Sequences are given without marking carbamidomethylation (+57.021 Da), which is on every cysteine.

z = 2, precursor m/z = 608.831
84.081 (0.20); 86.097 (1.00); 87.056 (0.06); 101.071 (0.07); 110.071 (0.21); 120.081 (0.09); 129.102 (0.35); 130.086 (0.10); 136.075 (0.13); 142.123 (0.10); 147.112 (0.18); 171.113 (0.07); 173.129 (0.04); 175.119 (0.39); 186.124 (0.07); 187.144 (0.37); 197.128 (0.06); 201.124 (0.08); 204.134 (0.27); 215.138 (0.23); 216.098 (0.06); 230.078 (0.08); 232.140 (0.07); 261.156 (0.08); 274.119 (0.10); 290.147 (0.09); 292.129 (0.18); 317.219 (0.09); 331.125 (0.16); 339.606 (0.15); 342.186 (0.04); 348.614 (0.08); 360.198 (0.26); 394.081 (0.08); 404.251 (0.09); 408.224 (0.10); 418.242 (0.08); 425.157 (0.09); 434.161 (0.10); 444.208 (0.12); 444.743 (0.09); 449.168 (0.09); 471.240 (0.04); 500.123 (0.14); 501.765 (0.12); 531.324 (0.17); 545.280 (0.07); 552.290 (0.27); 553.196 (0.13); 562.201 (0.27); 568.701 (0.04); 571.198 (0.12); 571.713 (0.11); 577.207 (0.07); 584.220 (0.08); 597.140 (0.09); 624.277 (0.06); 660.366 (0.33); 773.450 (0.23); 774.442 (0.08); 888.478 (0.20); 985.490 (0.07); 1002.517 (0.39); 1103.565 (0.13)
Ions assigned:
175.119: y1
290.147: y2
418.242: y3
531.324: y4
660.366: y5
773.450: y6
888.478: y7
444.743: y7²⁺
1002.517: y8
501.765: y8²⁺
1103.565: y9
552.290: y9²⁺
215.138: b2
444.208: b4
985.490: y8-NH3
197.128: b2-H2O
187.144: a2
216.098: TN internal
230.078: ND internal
331.125: TND internal
84.081: imm. K-NH3
86.097: imm. L/I
87.056: imm. N
Match: ITNDIELKDR
Estimated probability: 99%
Elemental formula: C51H89N15O19; Measured neutral mass: 1215.647 Da

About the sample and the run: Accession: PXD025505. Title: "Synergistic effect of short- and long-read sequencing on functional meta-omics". Sample details: organism: human gut metagenome; material: feces; clinical group: healthy; extract: protein fraction from sequential DNA/RNA/protein extraction, in-gel tryptic digest. Protease used: trypsin. Which instrument? Q Exactive HF.